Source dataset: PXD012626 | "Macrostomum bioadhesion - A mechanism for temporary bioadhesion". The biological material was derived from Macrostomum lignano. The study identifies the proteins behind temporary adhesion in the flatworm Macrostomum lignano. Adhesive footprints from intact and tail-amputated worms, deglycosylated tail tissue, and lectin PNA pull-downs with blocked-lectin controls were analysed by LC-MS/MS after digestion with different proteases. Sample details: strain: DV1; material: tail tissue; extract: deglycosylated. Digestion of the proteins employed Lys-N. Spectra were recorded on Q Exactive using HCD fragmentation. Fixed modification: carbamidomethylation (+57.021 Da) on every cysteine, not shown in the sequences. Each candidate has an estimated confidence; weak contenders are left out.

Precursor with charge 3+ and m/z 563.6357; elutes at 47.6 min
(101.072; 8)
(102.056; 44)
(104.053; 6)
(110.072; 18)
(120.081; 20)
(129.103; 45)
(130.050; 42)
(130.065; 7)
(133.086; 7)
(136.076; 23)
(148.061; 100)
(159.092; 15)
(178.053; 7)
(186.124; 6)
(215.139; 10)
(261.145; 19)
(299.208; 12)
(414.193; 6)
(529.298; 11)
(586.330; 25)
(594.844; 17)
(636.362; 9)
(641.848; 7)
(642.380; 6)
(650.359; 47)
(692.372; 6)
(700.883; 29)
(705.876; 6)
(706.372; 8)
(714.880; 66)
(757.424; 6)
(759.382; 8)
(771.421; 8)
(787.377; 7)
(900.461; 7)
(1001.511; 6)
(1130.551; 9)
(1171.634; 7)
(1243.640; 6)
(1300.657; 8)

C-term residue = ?
E, glutamate.

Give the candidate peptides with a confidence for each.
KGITELIRMEQELE, confident, 99%

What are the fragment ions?
148.061 → y1
714.880 → b12^2+
650.359 → b11^2+
102.056 → imm(E)
130.050 → y1-H2O
586.330 → b10^2+
261.145 → y2
299.208 → b3
529.298 → b5
215.139 → int. IT
101.072 → imm(Q)
706.372 → b12-NH3^2+
771.421 → b13^2+
641.848 → b11-NH3^2+
705.876 → b12-H2O^2+
186.124 → b2
104.053 → imm(M)
642.380 → b6

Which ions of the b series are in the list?
b2, b3, b5, b6, b10, b11, b12 and b13.

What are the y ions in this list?
y1 and y2.

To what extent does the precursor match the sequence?
Against the calculated m/z of 563.6344, the error is +2.2 ppm.